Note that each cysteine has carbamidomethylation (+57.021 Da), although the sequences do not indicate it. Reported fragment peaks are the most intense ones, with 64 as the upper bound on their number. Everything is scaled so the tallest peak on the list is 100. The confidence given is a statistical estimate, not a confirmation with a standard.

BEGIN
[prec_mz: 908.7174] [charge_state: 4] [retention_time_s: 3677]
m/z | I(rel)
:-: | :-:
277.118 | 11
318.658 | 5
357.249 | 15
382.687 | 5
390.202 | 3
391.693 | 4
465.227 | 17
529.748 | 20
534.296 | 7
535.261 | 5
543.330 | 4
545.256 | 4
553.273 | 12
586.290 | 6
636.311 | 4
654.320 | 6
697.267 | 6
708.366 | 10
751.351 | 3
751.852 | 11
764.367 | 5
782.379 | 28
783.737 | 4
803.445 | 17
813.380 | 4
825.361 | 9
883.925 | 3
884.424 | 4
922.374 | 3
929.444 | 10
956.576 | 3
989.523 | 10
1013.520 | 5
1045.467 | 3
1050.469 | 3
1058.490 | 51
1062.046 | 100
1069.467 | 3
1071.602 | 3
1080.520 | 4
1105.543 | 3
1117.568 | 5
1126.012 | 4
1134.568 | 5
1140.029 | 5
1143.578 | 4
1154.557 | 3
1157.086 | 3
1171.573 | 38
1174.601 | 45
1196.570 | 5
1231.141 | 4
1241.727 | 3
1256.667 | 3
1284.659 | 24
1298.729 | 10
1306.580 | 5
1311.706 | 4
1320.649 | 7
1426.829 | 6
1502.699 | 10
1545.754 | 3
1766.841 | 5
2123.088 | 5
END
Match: HGATSVTQFELLPQPPEEEDKPLVWPYWPIK [almost certain, 99%]
Modifications: none
Precursor mass error: +0.2 ppm
Matched intensity: 80%
Bond coverage: 15 of 30
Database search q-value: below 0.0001
Protein match: Glutamate synthase [NADPH] small chain (gltD, Q0K673)
Protein positions: 315-345
Organism: Cupriavidus necator
Residues whose order the peaks leave open: H1-V6, P13-Q14, P16-D20, P22-V24, P26-Y27, P29-K31
Peak labels:
mz,ion
277.118,int FE
318.658,b(7)-H2O²⁺
357.249,y(3)
382.687,b(8)-H2O²⁺
390.202,int FEL
391.693,b(8)²⁺
465.227,b(9)²⁺
529.748,b(10)²⁺
535.261,b(6)-H2O
543.330,y(4)
553.273,b(6)
586.290,b(11)²⁺
636.311,b(7)-H2O
654.320,b(7)
697.267,int PPEEED
708.366,y(17)³⁺
764.367,b(8)-H2O
782.379,b(8)
803.445,y(6)
929.444,b(9)
989.523,y(7)
1013.520,y(16)²⁺
1058.490,b(10)
1062.046,y(17)²⁺
1117.568,y(18)-NH3²⁺
1143.578,a(11)
1154.557,b(11)-NH3
1171.573,b(11)
1174.601,y(19)²⁺
1231.141,y(20)²⁺
1256.667,a(12)
1284.659,b(12)
1298.729,y(10)
1426.829,y(11)
2123.088,y(17)

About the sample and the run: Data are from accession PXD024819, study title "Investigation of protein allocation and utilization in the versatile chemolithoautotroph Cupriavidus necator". Species: Cupriavidus necator H16. The sample: strain: H16 (DSM 428); genome: GCA_000009285.2; material: whole cells; setting: chemostat steady state; medium: minimal medium, ammonium limitation (fructose carbon source); dilution rate: 0.20 per hour. The sample was digested using trypsin. The spectra come from Q Exactive HF, and fragmentation was by HCD.